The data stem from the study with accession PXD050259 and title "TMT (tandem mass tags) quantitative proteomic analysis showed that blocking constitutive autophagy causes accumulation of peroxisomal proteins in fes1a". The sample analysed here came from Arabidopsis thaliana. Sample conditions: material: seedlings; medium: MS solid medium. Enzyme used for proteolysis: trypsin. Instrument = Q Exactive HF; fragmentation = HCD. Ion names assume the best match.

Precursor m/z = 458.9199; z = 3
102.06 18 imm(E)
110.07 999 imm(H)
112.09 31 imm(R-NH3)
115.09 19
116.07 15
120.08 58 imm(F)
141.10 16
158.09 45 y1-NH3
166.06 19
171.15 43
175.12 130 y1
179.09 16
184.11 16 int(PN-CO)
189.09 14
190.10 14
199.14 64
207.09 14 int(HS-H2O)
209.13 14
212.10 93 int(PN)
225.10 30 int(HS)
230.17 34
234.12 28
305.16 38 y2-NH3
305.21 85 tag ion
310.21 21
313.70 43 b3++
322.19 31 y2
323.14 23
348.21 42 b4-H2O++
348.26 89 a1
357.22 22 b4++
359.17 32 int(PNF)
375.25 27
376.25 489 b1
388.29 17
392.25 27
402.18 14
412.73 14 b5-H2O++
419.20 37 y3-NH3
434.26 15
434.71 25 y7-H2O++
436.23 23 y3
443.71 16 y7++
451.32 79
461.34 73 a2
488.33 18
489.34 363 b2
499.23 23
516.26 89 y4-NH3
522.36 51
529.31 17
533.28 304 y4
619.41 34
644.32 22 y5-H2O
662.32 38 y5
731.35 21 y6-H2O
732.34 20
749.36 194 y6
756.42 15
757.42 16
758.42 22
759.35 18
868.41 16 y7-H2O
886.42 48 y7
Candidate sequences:
1. (+304.21)-AIHSEPNFR (0.99)
Modifications: a TMTpro tag on the N-terminus | Molecular formula: C55[13C]7H96N16[15N]2O17 | Monoisotopic mass: 1373.7376 Da | Precursor mass error: +0.2 ppm | Bonds covered: 8 of 8 | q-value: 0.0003